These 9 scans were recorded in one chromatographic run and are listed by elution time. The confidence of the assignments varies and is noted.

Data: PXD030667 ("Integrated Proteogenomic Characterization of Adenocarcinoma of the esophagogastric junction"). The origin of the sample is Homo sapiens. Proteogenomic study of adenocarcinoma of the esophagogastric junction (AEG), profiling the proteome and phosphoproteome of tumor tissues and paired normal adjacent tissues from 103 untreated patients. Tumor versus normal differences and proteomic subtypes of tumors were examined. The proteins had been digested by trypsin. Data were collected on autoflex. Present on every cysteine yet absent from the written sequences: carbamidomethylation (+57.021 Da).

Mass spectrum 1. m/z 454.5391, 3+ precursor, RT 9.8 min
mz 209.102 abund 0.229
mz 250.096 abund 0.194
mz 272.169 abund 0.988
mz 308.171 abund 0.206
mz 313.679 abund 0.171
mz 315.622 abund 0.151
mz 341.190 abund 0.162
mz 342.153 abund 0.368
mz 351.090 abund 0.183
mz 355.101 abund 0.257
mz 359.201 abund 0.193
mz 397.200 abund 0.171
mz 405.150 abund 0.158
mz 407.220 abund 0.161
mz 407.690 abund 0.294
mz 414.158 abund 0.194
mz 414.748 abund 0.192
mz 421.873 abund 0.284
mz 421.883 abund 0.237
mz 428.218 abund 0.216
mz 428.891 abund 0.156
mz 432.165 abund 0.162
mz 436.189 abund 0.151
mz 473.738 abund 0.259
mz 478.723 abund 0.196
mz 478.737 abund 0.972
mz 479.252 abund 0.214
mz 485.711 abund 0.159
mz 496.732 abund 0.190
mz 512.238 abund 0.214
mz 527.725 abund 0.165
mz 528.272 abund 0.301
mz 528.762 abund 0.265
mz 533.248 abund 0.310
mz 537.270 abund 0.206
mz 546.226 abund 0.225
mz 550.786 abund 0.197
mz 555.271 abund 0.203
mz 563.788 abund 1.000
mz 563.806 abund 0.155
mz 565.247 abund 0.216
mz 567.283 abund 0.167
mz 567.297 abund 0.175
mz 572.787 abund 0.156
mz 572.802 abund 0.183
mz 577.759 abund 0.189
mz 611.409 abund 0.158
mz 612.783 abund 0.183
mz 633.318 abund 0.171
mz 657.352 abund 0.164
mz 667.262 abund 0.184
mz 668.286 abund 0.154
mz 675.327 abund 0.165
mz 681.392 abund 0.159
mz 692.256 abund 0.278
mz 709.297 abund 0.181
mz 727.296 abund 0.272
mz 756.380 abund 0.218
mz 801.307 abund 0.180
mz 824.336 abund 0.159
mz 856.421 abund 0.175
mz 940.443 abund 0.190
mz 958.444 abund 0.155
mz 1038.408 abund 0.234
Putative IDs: {"HAVPCTTRS[+79.9663]PR": "90%", "HAVPCT[+79.9663]TRSPR": "5%"}
Precursor mass error: -8.5 ppm | Stretches of unproven order: P4-C5, T6-S9, P10-R11
Labelled peaks, assuming the first: 209.10 is b2+ | 272.17 is y2+ | 308.17 is b3+ | 341.19 is y3-H3PO4+ | 359.20 is internal-TTR | 421.88 is precursor-H3PO4+++ | 478.74 is y8-H3PO4++ | 496.73 is b9-H3PO4++ | 527.73 is y8++ | 528.27 is y9-H3PO4++ | 563.79 is y10-H3PO4++ | 565.25 is b5+ | 612.78 is y10++

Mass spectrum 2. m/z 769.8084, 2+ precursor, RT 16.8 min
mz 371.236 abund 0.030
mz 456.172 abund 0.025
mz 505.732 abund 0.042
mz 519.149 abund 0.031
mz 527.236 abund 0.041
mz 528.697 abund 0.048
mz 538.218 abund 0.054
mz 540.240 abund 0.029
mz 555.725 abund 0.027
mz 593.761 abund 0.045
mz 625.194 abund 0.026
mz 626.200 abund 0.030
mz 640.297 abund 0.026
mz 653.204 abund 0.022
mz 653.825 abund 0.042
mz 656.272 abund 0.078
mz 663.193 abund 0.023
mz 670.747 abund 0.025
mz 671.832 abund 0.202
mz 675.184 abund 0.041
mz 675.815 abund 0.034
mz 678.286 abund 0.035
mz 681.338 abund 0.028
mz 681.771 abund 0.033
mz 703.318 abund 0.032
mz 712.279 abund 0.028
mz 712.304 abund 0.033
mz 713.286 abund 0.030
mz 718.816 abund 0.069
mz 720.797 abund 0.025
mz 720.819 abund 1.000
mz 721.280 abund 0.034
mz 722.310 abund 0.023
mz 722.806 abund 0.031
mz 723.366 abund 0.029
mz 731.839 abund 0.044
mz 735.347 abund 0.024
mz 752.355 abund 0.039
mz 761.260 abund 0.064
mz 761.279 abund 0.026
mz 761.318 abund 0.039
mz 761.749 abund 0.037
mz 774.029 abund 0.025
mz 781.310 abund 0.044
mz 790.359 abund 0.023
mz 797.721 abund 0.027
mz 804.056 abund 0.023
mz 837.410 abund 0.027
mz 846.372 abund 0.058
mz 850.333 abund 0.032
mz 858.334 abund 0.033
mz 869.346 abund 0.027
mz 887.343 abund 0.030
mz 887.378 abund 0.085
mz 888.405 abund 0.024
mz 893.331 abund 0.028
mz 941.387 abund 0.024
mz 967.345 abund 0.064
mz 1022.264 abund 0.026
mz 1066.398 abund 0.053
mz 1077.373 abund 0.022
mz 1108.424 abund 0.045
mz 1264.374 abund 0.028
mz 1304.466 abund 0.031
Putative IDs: {"RTLS[+79.9663]NES[+79.9663]EESVK": "85%", "RT[+79.9663]LSNES[+79.9663]EESVK": "10%"}
Precursor mass error: -2.6 ppm | Stretches of unproven order: R1-L3, S4-N5, S7-E8, E9-K12
Labelled peaks, assuming the first: 371.24 is b3+ | 720.82 is precursor-H3PO4++ | 781.31 is b6+ | 850.33 is b7-H3PO4+ | 887.34 is y7+ | 1077.37 is b8+ | 1108.42 is b9-H3PO4+

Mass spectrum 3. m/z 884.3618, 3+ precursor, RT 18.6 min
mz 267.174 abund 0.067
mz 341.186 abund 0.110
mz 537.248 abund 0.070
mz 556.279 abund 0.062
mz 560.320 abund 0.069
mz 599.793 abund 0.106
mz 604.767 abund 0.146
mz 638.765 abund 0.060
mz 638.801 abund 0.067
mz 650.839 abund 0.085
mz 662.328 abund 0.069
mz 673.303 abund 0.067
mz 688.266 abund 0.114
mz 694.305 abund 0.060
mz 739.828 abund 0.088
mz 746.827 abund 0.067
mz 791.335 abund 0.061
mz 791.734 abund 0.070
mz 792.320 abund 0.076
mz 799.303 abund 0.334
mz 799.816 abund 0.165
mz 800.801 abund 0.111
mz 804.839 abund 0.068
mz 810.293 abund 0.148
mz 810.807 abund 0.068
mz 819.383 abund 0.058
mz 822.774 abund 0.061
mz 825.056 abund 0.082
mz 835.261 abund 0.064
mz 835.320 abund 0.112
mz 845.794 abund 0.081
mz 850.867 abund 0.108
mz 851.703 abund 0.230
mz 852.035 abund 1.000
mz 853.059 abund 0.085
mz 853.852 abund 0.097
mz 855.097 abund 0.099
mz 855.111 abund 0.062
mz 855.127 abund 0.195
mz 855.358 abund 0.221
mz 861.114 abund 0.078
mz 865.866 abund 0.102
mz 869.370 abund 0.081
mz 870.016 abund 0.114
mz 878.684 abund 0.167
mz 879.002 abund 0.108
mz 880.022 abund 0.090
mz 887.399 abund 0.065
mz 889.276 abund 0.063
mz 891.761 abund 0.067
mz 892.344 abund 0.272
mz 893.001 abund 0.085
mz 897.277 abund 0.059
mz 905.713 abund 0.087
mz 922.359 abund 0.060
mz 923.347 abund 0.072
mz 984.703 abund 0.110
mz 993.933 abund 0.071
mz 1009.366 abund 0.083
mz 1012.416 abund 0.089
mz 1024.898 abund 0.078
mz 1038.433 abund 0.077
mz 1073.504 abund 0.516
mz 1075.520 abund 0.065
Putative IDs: {"RHPPDDDLSQDS[+79.9663]PEQEASKS[+79.9663]PR": "45%", "RHPPDDDLSQDS[+79.9663]PEQEAS[+79.9663]KSPR": "10%", "none of these": "45%"}
Labelled peaks, assuming the first: 604.77 is y10++ | 673.30 is b12-H3PO4++ | 688.27 is y11++ | 800.80 is y13-H2O++ | 835.32 is b14++ | 851.70 is precursor-H3PO4+++ | 878.68 is precursor-NH3+++ | 993.93 is b18-H3PO4++ | 1024.90 is y17++

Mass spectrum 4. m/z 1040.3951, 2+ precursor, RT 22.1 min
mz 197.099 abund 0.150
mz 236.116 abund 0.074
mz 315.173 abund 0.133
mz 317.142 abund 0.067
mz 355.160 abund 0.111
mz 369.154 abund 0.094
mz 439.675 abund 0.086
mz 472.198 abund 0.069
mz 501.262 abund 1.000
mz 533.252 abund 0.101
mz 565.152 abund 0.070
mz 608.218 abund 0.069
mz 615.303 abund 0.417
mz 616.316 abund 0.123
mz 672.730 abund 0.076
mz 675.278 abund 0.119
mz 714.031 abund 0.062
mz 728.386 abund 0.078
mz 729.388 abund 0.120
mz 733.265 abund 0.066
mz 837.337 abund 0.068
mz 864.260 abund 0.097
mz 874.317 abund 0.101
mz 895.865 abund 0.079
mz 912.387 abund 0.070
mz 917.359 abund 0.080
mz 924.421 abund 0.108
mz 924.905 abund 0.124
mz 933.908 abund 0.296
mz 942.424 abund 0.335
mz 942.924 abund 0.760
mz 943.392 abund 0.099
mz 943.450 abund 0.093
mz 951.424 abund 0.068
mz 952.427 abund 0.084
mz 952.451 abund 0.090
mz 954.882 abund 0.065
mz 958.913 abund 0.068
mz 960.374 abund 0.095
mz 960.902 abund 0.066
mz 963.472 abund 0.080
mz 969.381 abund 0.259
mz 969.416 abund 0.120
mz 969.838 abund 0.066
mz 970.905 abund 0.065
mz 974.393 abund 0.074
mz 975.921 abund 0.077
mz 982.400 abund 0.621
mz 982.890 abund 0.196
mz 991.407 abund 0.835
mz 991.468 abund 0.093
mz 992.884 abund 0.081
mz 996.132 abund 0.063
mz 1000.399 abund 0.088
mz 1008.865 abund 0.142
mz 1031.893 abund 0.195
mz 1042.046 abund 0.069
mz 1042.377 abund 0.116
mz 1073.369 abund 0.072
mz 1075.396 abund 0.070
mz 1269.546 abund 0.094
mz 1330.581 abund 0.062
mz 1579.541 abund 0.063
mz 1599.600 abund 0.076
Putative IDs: {"GRTS[+79.9663]S[+79.9663]TNEDEDLNPEQK": "55%", "GRTS[+79.9663]ST[+79.9663]NEDEDLNPEQK": "15%", "GRTSS[+79.9663]T[+79.9663]NEDEDLNPEQK": "15%", "none of these": "15%"}
Labelled peaks, assuming the first: 197.10 is b2-NH3+ | 315.17 is b3+ | 355.16 is internal-PEQ | 472.20 is internal-EDLN | 501.26 is y4+ | 615.30 is y5+ | 728.39 is y6+ | 864.26 is b7+ | 874.32 is y14-H2O++ | 991.41 is precursor-H3PO4++ | 1031.89 is precursor-NH3++ | 1330.58 is y11+ | 1579.54 is b13+

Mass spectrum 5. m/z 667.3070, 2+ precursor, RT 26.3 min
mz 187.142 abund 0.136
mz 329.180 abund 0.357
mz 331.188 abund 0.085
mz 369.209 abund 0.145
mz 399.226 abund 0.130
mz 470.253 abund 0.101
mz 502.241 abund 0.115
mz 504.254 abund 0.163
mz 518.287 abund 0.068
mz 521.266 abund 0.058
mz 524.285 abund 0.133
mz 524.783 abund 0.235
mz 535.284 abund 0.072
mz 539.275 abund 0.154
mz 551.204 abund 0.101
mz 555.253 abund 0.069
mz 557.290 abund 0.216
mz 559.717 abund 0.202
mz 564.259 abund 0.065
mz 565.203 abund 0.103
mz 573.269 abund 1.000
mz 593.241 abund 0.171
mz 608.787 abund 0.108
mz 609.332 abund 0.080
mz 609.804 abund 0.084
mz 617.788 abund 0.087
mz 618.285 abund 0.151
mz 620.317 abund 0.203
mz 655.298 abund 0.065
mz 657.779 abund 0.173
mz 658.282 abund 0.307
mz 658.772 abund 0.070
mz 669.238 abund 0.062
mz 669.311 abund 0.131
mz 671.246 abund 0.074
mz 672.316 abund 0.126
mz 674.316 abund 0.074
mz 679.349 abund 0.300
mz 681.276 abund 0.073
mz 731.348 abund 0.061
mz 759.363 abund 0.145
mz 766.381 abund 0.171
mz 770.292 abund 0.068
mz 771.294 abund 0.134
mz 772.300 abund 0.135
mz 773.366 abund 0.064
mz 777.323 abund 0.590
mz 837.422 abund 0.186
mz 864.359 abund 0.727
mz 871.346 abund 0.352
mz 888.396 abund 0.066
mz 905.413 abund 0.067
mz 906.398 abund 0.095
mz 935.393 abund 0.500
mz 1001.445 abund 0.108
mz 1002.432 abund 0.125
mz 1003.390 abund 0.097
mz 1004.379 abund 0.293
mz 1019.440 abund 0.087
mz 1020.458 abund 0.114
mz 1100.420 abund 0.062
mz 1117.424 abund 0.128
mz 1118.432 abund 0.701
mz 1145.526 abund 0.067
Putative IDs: {"STPLASPSPS[+79.9663]PGR": "85%", "none of these": "15%"}
Precursor mass error: -6.0 ppm | Stretches of unproven order: S1-T2, P3-L4, P7-S8, P9-R13
Labelled peaks: 369.21 is internal-PLAS | 399.23 is b4+ | 470.25 is b5+ | 524.29 is y11-H3PO4++ | 539.28 is b6-H2O+ | 557.29 is b6+ | 564.26 is y11-H2O++ | 573.27 is y11++ | 593.24 is y5+ | 679.35 is y7-H3PO4+ | 766.38 is y8-H3PO4+ | 777.32 is y7+ | 837.42 is y9-H3PO4+ | 864.36 is y8+ | 935.39 is y9+ | 1145.53 is y11+

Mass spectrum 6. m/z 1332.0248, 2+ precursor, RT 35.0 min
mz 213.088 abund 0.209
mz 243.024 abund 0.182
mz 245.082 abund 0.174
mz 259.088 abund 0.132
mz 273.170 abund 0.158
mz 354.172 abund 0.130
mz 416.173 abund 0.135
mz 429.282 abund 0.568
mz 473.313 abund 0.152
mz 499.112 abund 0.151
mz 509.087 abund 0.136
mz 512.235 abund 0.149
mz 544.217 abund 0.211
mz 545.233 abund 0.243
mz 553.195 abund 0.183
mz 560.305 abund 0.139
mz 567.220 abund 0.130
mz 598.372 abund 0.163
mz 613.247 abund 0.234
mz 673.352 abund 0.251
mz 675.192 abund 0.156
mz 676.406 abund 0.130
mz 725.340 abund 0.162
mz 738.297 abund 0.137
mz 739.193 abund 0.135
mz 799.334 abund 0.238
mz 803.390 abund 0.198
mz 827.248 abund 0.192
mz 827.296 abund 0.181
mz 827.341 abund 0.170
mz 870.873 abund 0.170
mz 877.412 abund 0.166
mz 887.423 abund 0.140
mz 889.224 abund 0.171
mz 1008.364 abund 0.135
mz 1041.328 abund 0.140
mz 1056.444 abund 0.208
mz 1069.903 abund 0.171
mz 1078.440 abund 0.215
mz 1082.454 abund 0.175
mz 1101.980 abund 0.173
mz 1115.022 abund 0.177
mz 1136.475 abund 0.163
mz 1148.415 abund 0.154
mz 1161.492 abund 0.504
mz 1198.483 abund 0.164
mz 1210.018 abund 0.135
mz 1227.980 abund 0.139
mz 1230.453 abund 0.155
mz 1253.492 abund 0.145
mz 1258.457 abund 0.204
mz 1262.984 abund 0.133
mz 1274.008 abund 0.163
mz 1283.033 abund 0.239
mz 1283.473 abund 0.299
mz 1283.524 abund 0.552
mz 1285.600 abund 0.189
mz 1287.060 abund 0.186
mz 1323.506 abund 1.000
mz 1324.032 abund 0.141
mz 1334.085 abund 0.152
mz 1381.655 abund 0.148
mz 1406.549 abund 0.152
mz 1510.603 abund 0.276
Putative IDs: {"LGEEDS[+79.9663]DVDIEGYDDEEEDGKPK": "90%"}
Precursor mass error: +0.7 ppm | Stretches of unproven order: L1-I10, E11-Y13, D14-E17, E18-D19, G20-K23
Labelled peaks: 429.28 is y4+ | 613.25 is b6-H3PO4+ | 673.35 is y6+ | 827.34 is b8-H3PO4+ | 1161.49 is y10+ | 1283.03 is precursor-H3PO4++ | 1323.51 is precursor-NH3++ | 1510.60 is y13+

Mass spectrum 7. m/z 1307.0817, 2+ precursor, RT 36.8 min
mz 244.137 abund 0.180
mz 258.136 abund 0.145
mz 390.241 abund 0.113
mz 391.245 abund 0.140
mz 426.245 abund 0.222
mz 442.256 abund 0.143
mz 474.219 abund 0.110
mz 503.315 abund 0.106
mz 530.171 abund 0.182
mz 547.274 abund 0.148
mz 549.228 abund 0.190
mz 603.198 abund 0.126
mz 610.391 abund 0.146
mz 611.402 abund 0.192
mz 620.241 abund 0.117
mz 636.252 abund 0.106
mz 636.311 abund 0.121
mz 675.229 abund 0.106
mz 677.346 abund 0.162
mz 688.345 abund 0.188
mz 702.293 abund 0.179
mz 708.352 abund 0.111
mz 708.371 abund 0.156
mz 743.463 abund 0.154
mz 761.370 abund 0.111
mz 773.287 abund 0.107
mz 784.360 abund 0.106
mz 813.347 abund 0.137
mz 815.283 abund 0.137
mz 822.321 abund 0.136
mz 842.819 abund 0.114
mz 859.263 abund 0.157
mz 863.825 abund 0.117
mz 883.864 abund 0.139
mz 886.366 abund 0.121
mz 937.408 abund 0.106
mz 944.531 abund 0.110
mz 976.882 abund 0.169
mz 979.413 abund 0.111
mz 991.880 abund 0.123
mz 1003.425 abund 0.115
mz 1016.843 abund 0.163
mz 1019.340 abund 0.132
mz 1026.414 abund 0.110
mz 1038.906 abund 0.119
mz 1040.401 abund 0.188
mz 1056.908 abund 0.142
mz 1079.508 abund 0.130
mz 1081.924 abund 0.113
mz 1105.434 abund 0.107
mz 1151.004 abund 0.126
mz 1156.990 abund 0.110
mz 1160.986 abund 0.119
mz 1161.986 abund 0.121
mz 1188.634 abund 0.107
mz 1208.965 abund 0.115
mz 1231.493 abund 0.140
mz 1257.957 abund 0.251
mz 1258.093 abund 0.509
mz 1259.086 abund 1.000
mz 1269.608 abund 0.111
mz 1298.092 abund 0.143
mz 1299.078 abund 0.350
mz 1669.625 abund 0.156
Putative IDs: {"S[+79.9663]RSIEEEQEQEEDGGSQLILEK": "55%", "none of these": "45%"}
Labelled peaks: 426.25 is b4-H3PO4+ | 743.46 is y6+ | 863.83 is b14++ | 944.53 is y9+ | 1160.99 is b20-NH3++ | 1258.09 is precursor-H3PO4++ | 1298.09 is precursor-H2O++ | 1669.63 is b13+

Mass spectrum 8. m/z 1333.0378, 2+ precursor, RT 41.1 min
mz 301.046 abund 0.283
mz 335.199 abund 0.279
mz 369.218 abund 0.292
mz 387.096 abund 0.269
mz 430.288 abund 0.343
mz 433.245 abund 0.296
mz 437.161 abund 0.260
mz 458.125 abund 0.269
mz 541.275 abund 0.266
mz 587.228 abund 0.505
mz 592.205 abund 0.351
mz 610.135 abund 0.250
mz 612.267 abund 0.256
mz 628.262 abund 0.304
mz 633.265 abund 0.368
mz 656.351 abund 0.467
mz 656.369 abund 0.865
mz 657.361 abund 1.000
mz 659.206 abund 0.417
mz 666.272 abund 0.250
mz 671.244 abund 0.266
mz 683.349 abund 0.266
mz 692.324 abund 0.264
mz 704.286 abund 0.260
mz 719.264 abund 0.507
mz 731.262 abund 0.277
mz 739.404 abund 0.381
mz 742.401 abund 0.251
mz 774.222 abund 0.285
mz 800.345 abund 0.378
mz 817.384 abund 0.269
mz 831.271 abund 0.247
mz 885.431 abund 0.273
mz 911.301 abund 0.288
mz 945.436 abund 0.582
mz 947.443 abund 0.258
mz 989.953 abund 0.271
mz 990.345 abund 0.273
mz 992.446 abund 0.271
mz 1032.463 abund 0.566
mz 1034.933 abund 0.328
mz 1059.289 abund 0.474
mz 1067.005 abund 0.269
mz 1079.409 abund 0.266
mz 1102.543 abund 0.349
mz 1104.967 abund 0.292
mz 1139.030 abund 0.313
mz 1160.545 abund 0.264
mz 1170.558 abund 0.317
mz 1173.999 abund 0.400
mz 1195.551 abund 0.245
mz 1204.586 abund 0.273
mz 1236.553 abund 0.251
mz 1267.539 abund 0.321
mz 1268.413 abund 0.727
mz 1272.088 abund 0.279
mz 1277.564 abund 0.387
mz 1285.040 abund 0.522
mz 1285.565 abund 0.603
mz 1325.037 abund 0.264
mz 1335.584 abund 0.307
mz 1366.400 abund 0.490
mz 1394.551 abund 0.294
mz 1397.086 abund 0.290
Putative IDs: {"QDDDLNCEPLS[+79.9663]PHNIT[+79.9663]PEPVSK": "60%", "none of these": "40%"}
Labelled peaks: 587.23 is b5+ | 656.37 is y6+ | 739.40 is y7-H3PO4+ | 990.35 is b8+

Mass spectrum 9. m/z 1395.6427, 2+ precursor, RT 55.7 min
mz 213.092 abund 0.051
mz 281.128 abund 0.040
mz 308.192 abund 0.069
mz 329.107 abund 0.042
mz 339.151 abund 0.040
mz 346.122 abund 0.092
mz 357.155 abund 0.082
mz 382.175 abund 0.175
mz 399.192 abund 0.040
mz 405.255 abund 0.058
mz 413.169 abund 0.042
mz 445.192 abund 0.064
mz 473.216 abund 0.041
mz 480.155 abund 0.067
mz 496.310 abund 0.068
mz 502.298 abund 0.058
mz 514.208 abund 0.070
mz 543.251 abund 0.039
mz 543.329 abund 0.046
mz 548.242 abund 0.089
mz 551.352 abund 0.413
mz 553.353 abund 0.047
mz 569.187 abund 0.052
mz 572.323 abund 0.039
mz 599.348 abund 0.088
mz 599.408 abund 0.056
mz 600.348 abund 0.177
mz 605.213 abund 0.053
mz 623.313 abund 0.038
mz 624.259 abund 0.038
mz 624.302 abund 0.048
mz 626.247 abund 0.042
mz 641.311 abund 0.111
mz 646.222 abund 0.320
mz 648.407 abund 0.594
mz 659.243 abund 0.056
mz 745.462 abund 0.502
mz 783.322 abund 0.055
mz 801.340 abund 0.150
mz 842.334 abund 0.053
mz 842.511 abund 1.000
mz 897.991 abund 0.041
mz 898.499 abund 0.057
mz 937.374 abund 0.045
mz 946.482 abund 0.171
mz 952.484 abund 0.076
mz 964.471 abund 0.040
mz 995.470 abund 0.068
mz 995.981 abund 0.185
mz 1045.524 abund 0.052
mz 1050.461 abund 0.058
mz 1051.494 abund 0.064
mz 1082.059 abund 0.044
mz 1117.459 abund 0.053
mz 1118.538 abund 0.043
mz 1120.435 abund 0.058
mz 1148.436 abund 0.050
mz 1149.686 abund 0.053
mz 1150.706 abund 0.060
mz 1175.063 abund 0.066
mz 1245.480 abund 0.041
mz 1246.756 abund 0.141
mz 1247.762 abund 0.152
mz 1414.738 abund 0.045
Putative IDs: {"ESEVCPVPTNS[+79.9663]PS[+79.9663]PPPLPPPPPLPK": "75%", "ESEVCPVPT[+79.9663]NSPS[+79.9663]PPPLPPPPPLPK": "10%", "ESEVCPVPT[+79.9663]NS[+79.9663]PSPPPLPPPPPLPK": "5%"}
Labelled peaks, assuming the first: 346.12 is b3+ | 357.16 is internal-VCP | 445.19 is b4+ | 502.30 is internal-PPPLP | 551.35 is y5+ | 599.35 is internal-PPPLPP | 605.21 is b5+ | 648.41 is y6+ | 745.46 is y7+ | 783.32 is b7-H2O+ | 801.34 is b7+ | 842.51 is y8+ | 946.48 is y18-H3PO4++ | 995.47 is y18++ | 1149.69 is y11+ | 1246.76 is y12+ | 1247.76 is y12+ iso1